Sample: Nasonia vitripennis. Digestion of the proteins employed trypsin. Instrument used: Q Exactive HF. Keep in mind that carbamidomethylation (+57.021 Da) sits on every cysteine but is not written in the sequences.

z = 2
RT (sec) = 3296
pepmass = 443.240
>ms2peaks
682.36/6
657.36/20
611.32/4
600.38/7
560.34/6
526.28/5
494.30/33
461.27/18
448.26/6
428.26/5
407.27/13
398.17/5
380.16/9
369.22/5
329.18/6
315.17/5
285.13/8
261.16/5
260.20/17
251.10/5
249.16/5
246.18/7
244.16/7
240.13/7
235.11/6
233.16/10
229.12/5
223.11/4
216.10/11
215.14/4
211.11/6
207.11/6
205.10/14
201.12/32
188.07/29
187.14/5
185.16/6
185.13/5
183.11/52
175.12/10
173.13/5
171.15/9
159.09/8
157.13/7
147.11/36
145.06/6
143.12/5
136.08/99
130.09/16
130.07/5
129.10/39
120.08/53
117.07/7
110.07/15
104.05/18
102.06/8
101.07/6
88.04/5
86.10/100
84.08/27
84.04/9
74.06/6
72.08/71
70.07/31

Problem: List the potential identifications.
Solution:
- EVYSFLK [secure, 98%]

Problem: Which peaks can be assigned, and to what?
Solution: 147.11 y1, 260.20 y2, 407.27 y3, 494.30 y4, 657.36 y5, 329.18 y5 2+, 229.12 b2, 129.10 y1-H2O, 130.09 y1-NH3, 211.11 b2-H2O, 102.06 a1, 201.12 a2, 207.11 internal SF-CO, 223.11 internal YS-CO, 233.16 internal FL-CO, 235.11 internal SF, 251.10 internal YS, 261.16 internal FL, 380.16 internal YSF-H2O, 398.17 internal YSF, 72.08 imm. V, 84.04 imm. E-H2O, 84.08 imm. K-NH3, 86.10 imm. L/I, 120.08 imm. F, 136.08 imm. Y

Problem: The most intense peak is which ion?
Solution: Ion: imm. L/I. m/z: 86.10. Corresponds to the immonium ion of leucine or isoleucine.